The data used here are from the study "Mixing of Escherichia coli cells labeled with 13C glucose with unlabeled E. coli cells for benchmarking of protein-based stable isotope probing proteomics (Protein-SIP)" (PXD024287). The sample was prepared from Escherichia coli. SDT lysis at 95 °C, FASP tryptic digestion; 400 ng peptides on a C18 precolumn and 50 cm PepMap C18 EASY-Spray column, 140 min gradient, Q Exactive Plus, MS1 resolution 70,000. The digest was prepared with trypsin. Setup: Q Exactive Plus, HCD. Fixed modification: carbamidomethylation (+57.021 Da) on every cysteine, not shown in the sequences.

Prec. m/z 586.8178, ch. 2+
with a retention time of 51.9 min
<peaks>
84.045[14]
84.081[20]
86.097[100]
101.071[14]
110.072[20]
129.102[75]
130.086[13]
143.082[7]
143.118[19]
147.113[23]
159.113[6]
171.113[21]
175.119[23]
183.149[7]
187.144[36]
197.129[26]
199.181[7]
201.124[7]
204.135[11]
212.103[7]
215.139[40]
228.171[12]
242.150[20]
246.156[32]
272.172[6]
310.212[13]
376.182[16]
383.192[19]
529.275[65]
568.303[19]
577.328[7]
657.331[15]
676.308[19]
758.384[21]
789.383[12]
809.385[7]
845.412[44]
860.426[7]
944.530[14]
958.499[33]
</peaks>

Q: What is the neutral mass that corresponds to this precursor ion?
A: 1171.621 Da, which is the difference m/z − 1.00728 multiplied by 2.

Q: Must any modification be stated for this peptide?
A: Nope.

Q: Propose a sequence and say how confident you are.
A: ITLSTQPADAR
Posterior probability: 0.99

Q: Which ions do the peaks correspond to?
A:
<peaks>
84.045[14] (imm. Q-17)
84.081[20] (none)
86.097[100] (imm. L/I)
101.071[14] (imm. Q)
110.072[20] (none)
129.102[75] (none)
130.086[13] (none)
143.082[7] (none)
143.118[19] (none)
147.113[23] (none)
159.113[6] (none)
171.113[21] (none)
175.119[23] (y1)
183.149[7] (none)
187.144[36] (a2)
197.129[26] (b2-18)
199.181[7] (none)
201.124[7] (internal LS)
204.135[11] (none)
212.103[7] (none)
215.139[40] (b2)
228.171[12] (none)
242.150[20] (none)
246.156[32] (y2)
272.172[6] (none)
310.212[13] (b3-18)
376.182[16] (none)
383.192[19] (none)
529.275[65] (y5)
568.303[19] (none)
577.328[7] (none)
657.331[15] (y6)
676.308[19] (none)
758.384[21] (y7)
789.383[12] (none)
809.385[7] (none)
845.412[44] (y8)
860.426[7] (none)
944.530[14] (none)
958.499[33] (y9)
</peaks>

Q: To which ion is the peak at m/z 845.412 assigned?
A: Ion: y8. m/z: 845.412. Corresponds to the last 8 residues (STQPADAR), charge 1+.

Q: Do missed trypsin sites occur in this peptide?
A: Missed cleavages: none.

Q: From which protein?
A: Peptidase B (pepB, P58473), residues 7 to 17.